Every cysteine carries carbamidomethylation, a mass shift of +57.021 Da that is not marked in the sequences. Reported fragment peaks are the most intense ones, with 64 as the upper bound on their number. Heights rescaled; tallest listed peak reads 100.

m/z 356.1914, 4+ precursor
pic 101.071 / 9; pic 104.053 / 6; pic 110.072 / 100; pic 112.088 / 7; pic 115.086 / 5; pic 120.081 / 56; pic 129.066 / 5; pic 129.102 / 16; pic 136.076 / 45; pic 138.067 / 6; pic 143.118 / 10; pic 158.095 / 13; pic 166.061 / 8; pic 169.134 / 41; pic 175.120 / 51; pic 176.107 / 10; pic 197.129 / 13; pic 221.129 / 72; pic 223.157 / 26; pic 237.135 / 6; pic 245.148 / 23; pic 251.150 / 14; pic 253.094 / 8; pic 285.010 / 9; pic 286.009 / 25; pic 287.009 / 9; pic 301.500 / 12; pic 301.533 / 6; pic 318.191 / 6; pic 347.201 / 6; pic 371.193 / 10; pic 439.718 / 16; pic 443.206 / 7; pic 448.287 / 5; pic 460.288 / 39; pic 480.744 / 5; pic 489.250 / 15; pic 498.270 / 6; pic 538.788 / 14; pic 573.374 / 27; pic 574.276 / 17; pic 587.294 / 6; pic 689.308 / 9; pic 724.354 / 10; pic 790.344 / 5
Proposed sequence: TFPVVHHDGTRR 99%
Theoretical neutral mass: 1420.7324 Da; Bonds covered: 6 of 11; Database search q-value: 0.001; Neutral mass: 1420.736 Da
Fragment ions: imm(H) (110.072), a2 (221.129), imm(F) (120.081), y1 (175.120), int PV-CO (169.134), y4++ (245.148), y7++ (439.718), y8++ (489.250), y9++ (538.788), int PV (197.129), y1-NH3 (158.095), y6-NH3 (724.354), y6++ (371.193), int HD (253.094), imm(R-NH3) (112.088), int VH (237.135), y5-NH3 (587.294), y8-NH3++ (480.744)

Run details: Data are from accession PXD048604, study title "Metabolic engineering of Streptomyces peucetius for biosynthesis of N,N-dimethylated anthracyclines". The biological source of the sample is Streptomyces peucetius subsp. caesius. For digestion, trypsin was used. How were the spectra acquired? On Q Exactive HF, using HCD.